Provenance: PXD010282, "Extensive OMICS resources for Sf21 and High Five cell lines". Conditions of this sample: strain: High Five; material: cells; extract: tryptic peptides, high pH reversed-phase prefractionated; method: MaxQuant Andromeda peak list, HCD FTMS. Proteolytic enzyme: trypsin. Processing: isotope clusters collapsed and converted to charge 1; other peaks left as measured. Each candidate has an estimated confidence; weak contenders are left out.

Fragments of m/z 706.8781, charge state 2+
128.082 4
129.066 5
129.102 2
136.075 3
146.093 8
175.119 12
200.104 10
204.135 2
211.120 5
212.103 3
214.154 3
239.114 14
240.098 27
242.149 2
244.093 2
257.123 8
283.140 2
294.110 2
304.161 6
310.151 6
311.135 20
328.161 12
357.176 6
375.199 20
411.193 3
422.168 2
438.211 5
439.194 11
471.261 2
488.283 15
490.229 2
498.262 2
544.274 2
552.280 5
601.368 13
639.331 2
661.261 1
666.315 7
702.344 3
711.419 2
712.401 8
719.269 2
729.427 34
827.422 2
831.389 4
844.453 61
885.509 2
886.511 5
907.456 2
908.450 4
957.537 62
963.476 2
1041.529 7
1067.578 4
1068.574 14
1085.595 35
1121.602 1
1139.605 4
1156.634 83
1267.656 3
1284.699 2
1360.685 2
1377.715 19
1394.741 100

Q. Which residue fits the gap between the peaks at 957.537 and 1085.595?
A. gap=128.058; residue=glutamine (Q); residue mass=128.059

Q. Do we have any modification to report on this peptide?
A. No, none to report.

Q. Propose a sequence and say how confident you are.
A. QQAQLDQLLAER (99%)

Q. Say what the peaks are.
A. y1 at 175.119; internal QA at 200.104; internal QL-CO at 214.154; b2-H2O at 239.114; b2-NH3 at 240.098; internal QL at 242.149; internal DQ at 244.093; b2 at 257.123; y2 at 304.161; b3-H2O at 310.151; b3-NH3 at 311.135; b3 at 328.161; internal QLD at 357.176; y3 at 375.199; b4-H2O at 438.211; b4-NH3 at 439.194; y4-NH3 at 471.261; y4 at 488.283; b5-NH3 at 552.280; y5 at 601.368; b6-H2O at 666.315; y6-H2O at 711.419; y6-NH3 at 712.401; y6 at 729.427; y7-NH3 at 827.422; y7 at 844.453; b8-H2O at 907.456; b8-NH3 at 908.450; y8 at 957.537; y9-H2O at 1067.578; y9-NH3 at 1068.574; y9 at 1085.595; y10-NH3 at 1139.605; y10 at 1156.634; y11-NH3 at 1267.656; y11 at 1284.699

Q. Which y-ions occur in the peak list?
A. y1, y2, y3, y4, y5, y6, y7, y8, y9, y10 and y11.